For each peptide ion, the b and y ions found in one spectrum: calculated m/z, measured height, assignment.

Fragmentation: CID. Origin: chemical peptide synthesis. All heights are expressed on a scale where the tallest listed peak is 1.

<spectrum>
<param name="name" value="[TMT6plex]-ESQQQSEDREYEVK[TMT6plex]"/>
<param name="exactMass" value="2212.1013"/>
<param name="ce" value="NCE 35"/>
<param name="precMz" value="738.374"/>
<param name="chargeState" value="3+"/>
<Mz>359.213 376.276 384.229 446.245 475.344 526.801 574.303 584.314 604.387 648.835 659.315 692.351 702.362 723.837 756.381 767.450 805.368 820.410 830.421 869.890 884.439 896.493 917.453 919.424 927.955 1046.495 1052.594 1161.522 1738.772</Mz>
<y>0.09 0.19 0.01 0.04 0.31 1.00 0.07 0.37 0.11 0.04 0.14 0.07 0.12 0.15 0.01 0.21 0.08 0.05 0.12 0.44 0.04 0.18 0.06 0.16 0.39 0.22 0.04 0.34 0.01</y>
<ann>"b1+" "y1+" "y4++" "b2+" "y2+" "y6++" "b3+" "y7++" "y3+" "y8++" "b9++" "y9++" "b4+" "b10++" "y10++" "y4+" "b11++" "y11++" "b5+" "b12++" "y12++" "y5+" "b6+" "b13++" "y13++" "b7+" "y6+" "b8+" "b12+"</ann>
</spectrum>

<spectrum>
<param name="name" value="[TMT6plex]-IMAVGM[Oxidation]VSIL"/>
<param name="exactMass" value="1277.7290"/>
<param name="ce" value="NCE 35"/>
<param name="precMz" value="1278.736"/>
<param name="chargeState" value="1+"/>
<Mz>474.295 545.332 644.400 701.422 805.449 848.457 936.489 947.526 1034.558 1147.642</Mz>
<y>0.03 0.06 0.08 0.07 0.07 0.51 0.03 1.00 0.77 1.00</y>
<ann>"b2+" "b3+" "b4+" "b5+" "y8+" "b6+" "y9+" "b7+" "b8+" "b9+"</ann>
</spectrum>

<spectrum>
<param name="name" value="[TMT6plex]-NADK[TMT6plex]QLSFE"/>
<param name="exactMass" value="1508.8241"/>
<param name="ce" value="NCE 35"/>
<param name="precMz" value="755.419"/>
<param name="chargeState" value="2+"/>
<Mz>295.129 344.213 415.250 444.271 495.245 508.300 530.277 564.843 608.359 623.304 681.893 887.535 980.561 1015.594 1095.588 1128.678 1166.625 1215.710</Mz>
<y>0.02 0.13 0.11 0.12 0.02 0.59 0.95 0.68 1.00 0.03 0.70 0.06 0.85 0.05 0.17 0.03 0.11 0.02</y>
<ann>"y2+" "b1+" "b2+" "b4++" "y4+" "b5++" "b3+" "b6++" "b7++" "y5+" "b8++" "b4+" "y6+" "b5+" "y7+" "b6+" "y8+" "b7+"</ann>
</spectrum>

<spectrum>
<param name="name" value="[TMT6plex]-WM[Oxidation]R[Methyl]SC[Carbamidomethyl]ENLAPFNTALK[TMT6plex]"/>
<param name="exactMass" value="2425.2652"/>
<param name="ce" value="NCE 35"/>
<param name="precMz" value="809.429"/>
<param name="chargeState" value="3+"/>
<Mz>245.184 376.276 388.247 416.250 461.782 489.360 490.736 510.308 545.827 555.257 560.397 563.285 612.279 659.390 661.445 668.821 704.339 723.911 733.402 775.488 826.400 847.443 883.421 922.556 932.501 933.945 969.464 980.464 1006.019 1019.609 1026.006 1090.646 1109.507 1203.730 1223.550 1317.773 1336.634 1407.671 1446.815</Mz>
<y>0.02 0.22 0.03 0.02 0.01 0.32 0.08 0.23 0.07 0.06 0.25 0.02 0.19 0.02 0.21 0.33 0.86 0.02 0.01 0.22 0.07 0.02 0.17 0.11 0.02 0.10 0.21 0.01 0.02 1.00 0.12 0.12 0.02 0.02 0.02 0.03 0.05 0.29 0.01</y>
<ann>"y2++" "y1+" "y5++" "b1+" "y6++" "y2+" "b5++" "y7++" "y8++" "b6++" "y3+" "b2+" "b7++" "y10++" "y4+" "b8++" "b9++" "y11++" "b3+" "y5+" "b11++" "y13++" "b12++" "y6+" "y14++" "b13++" "b14++" "b5+" "y15++" "y7+" "b15++" "y8+" "b6+" "y9+" "b7+" "y10+" "b8+" "b9+" "y11+"</ann>
</spectrum>

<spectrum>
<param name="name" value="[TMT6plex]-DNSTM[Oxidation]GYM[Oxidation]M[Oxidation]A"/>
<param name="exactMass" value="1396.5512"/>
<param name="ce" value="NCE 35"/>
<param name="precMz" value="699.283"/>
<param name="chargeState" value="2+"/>
<Mz>237.090 345.197 384.126 459.240 546.272 547.189 604.211 647.320 751.246 794.355 851.377 852.294 939.326 1014.440 1161.475</Mz>
<y>0.28 0.06 0.84 0.19 0.12 0.19 0.88 0.81 0.22 0.56 0.19 0.25 0.12 1.00 0.31</y>
<ann>"y2+" "b1+" "y3+" "b2+" "b3+" "y4+" "y5+" "b4+" "y6+" "b5+" "b6+" "y7+" "y8+" "b7+" "b8+"</ann>
</spectrum>

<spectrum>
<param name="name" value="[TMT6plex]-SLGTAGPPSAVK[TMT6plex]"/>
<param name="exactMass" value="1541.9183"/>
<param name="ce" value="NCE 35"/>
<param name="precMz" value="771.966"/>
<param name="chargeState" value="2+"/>
<Mz>317.202 376.276 414.263 430.286 442.774 475.344 487.308 546.381 588.355 613.869 633.413 659.393 716.414 730.466 813.467 827.519 884.540 955.577 997.552 1056.625 1068.589 1113.646 1167.657 1226.731</Mz>
<y>0.19 0.47 0.08 0.21 0.01 0.22 0.21 0.15 0.51 0.04 0.09 0.73 0.99 0.23 0.06 0.97 1.00 0.43 0.08 0.16 0.17 0.38 0.33 0.14</y>
<ann>"b1+" "y1+" "y6++" "b2+" "y7++" "y2+" "b3+" "y3+" "b4+" "y11++" "y4+" "b5+" "b6+" "y5+" "b7+" "y6+" "y7+" "y8+" "b9+" "y9+" "b10+" "y10+" "b11+" "y11+"</ann>
</spectrum>

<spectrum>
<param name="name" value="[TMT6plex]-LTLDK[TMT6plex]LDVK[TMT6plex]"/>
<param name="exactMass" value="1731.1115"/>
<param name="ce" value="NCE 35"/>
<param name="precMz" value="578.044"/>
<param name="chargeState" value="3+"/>
<Mz>343.254 376.276 444.302 475.344 515.339 530.860 557.386 571.881 588.374 590.371 629.395 644.916 672.413 678.929 695.440 703.455</Mz>
<y>0.08 0.08 0.04 0.53 0.09 0.96 0.07 0.07 0.04 0.06 1.00 0.06 0.45 0.06 0.29 0.05</y>
<ann>"b1+" "y1+" "b2+" "y2+" "b5++" "y5++" "b3+" "b6++" "y6++" "y3+" "b7++" "y7++" "b4+" "b8++" "y8++" "y4+"</ann>
</spectrum>

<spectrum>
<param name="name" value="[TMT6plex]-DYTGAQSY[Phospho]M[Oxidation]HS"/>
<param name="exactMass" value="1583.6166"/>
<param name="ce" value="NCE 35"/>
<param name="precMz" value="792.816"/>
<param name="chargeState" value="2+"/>
<Mz>243.109 345.197 360.607 390.144 424.636 460.154 488.665 508.260 539.189 609.308 620.721 633.174 666.330 720.206 737.367 740.294 848.264 865.425 919.302 952.457 976.323 1077.371 1195.487 1240.434 1342.522</Mz>
<y>0.13 0.15 0.01 0.15 0.01 0.02 0.01 0.08 0.02 0.07 0.06 0.10 0.25 0.31 0.36 1.00 0.17 0.71 0.06 0.11 0.07 0.05 0.17 0.10 0.62</y>
<ann>"y2+" "b1+" "y5++" "y3+" "y6++" "y7++" "y8++" "b2+" "y9++" "b3+" "y10++" "y4+" "b4+" "y5+" "b5+" "b10++" "y6+" "b6+" "y7+" "b7+" "y8+" "y9+" "b8+" "y10+" "b9+"</ann>
</spectrum>

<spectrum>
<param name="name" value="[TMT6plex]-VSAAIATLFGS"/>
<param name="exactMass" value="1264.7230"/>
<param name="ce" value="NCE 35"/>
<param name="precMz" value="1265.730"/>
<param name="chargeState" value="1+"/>
<Mz>416.271 487.308 558.345 671.429 742.466 843.514 937.499 956.598 1103.666 1160.688</Mz>
<y>0.07 0.18 0.40 0.62 0.63 0.74 0.02 0.46 1.00 0.45</y>
<ann>"b2+" "b3+" "b4+" "b5+" "b6+" "b7+" "y10+" "b8+" "b9+" "b10+"</ann>
</spectrum>

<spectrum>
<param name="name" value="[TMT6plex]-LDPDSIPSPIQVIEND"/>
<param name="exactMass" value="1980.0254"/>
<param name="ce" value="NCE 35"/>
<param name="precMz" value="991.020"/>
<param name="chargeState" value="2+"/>
<Mz>343.254 377.130 458.281 490.214 589.283 670.361 717.341 757.393 830.425 870.477 927.478 967.530 1014.510 1054.562 1111.563 1224.647 1264.699 1311.679 1392.757 1491.826 1523.759 1604.910 1638.786</Mz>
<y>0.02 0.02 0.11 0.04 0.02 0.04 0.06 0.09 0.01 1.00 0.18 0.03 0.01 0.14 0.71 0.04 0.12 0.02 0.05 0.08 0.06 0.05 0.02</y>
<ann>"b1+" "y3+" "b2+" "y4+" "y5+" "b4+" "y6+" "b5+" "y7+" "b6+" "y8+" "b7+" "y9+" "b8+" "y10+" "y11+" "b10+" "y12+" "b11+" "b12+" "y14+" "b13+" "y15+"</ann>
</spectrum>

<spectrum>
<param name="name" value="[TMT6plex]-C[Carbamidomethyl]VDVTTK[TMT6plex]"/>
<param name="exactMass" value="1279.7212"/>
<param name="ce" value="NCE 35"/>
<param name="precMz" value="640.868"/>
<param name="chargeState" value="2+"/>
<Mz>376.276 390.201 477.323 489.269 578.371 604.296 677.440 703.365 792.466 804.412 891.535 905.460</Mz>
<y>1.00 0.03 0.32 0.02 0.80 0.61 0.33 0.40 0.21 0.20 0.13 0.48</y>
<ann>"y1+" "b1+" "y2+" "b2+" "y3+" "b3+" "y4+" "b4+" "y5+" "b5+" "y6+" "b6+"</ann>
</spectrum>

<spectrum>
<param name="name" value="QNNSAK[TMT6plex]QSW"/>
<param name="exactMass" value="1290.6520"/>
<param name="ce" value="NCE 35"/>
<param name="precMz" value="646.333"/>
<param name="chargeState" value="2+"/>
<Mz>205.097 243.109 292.129 357.152 420.188 424.745 436.743 444.184 468.261 500.772 515.221 525.282 544.288 582.304 777.446 848.483 872.479 935.515 1000.537 1049.558</Mz>
<y>0.19 0.11 0.52 0.11 0.44 0.07 0.07 0.15 0.07 0.26 0.33 0.15 0.85 0.56 1.00 0.44 0.44 0.33 0.11 0.33</y>
<ann>"y1+" "b2+" "y2+" "b3+" "y3+" "y5++" "b6++" "b4+" "y6++" "b7++" "b5+" "y7++" "b8++" "y8++" "y4+" "y5+" "b6+" "y6+" "b7+" "y7+"</ann>
</spectrum>

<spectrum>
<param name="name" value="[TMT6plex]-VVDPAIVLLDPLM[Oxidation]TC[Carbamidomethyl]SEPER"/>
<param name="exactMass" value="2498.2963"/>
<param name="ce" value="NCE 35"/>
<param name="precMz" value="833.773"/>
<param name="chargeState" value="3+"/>
<Mz>309.148 329.239 401.214 428.307 439.687 513.205 530.257 543.334 569.747 617.289 618.273 640.387 675.787 711.424 732.329 777.320 788.871 878.367 894.947 923.576 930.466 978.992 1025.403 1036.660 1086.040 1138.487 1149.745 1235.539 1264.771 1350.566 1361.824 1463.651 1576.734 1621.944</Mz>
<y>0.03 0.11 0.95 0.08 0.03 0.08 0.18 0.18 0.13 0.18 1.00 0.13 0.18 0.39 0.39 0.68 0.55 0.32 0.21 0.84 0.08 0.32 0.29 0.29 0.11 0.18 0.76 0.63 0.68 0.61 0.05 0.16 0.03 0.03</y>
<ann>"y5++" "b1+" "y3+" "b2+" "y7++" "y8++" "y4+" "b3+" "y9++" "y5+" "y10++" "b4+" "y11++" "b5+" "y12++" "y6+" "y13++" "y7+" "y15++" "b7+" "y16++" "y17++" "y8+" "b8+" "y19++" "y9+" "b9+" "y10+" "b10+" "y11+" "b11+" "y12+" "y13+" "b13+"</ann>
</spectrum>